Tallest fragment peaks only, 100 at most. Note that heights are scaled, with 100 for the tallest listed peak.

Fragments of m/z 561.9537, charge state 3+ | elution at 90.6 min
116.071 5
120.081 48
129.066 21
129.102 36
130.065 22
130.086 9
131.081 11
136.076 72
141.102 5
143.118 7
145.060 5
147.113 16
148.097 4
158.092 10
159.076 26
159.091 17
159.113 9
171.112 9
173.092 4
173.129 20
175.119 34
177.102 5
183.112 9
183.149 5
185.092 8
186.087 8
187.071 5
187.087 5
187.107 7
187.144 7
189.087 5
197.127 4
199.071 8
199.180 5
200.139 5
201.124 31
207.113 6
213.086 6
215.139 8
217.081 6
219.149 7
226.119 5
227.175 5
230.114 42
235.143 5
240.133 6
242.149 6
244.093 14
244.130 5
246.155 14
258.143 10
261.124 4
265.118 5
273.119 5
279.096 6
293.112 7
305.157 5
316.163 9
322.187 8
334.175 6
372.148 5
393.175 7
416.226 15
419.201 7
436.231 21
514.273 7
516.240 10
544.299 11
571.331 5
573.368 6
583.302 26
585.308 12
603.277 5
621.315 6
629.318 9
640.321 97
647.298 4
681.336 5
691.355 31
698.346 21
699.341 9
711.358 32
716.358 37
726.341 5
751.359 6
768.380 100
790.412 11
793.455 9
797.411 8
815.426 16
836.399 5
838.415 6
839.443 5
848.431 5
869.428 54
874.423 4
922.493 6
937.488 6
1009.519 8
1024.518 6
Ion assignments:
120.08,F immonium
129.07,internal GA
131.08,a2
158.09,y1-NH3
159.08,b2
159.11,internal SV-CO
173.13,internal LS-CO
175.12,y1
183.11,internal LS-H2O
186.09,internal GAG
187.11,internal SV
201.12,internal LS
230.11,internal TGA
240.13,internal VTG-H2O
244.13,internal KD
258.14,internal VTG
273.12,b3
322.19,y2
419.20,y3-NH3
436.23,y3
516.24,b5
583.30,y4
640.32,y5
698.35,b7-H2O
711.36,y6
716.36,b7
751.36,y7-NH3
768.38,y7
797.41,b8-H2O
815.43,b8
869.43,y8
Rank 1: TGNKDLSVTGAGFNFR
Confidence: confident
Molecular formula: C73H114N22O24
Intensity explained: 55%
Bonds covered: 12 of 15
Order not fixed by the main ion series: T1-G2, K4-D5, L6-S7

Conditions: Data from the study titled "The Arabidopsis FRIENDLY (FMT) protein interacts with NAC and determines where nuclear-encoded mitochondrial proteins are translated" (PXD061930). Biological source: Arabidopsis thaliana. The enzyme used for digestion was trypsin. Spectrometer: Q Exactive Plus.